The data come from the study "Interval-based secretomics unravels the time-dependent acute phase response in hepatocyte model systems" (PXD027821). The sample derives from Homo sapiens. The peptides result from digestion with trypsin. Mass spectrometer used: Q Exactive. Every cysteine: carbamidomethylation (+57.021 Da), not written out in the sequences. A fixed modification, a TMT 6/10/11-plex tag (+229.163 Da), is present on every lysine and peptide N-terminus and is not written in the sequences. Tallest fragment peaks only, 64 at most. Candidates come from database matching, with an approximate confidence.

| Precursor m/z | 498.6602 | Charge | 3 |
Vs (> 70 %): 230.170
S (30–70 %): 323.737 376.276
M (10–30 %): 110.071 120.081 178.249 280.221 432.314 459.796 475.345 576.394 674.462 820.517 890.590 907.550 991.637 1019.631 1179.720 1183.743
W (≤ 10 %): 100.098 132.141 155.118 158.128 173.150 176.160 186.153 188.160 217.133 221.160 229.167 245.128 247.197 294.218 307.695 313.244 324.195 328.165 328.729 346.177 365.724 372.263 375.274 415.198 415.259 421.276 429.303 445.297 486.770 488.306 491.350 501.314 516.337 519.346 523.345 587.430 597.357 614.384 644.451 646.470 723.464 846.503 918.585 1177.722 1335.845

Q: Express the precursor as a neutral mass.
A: Neutral mass: 1492.959 Da; formula: (m/z − 1.00728) × 3.

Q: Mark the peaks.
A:
- imm. F, 120.081
- whole tag, 230.170
- b1++, 294.218
- internal PFT-H2O, 328.165
- b2-H2O++, 328.729
- internal PFT, 346.177
- y1, 376.276
- b4++, 459.796
- y2, 475.345
- b5-H2O++, 501.314
- y3, 576.394
- b1, 587.430
- a2, 646.470
- b2, 674.462
- y4, 723.464
- y5, 820.517
- a4, 890.590
- y6, 907.550
- b4, 918.585
- a5, 991.637
- b5, 1019.631

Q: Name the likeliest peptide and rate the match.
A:
* KSPFTVK: 0.99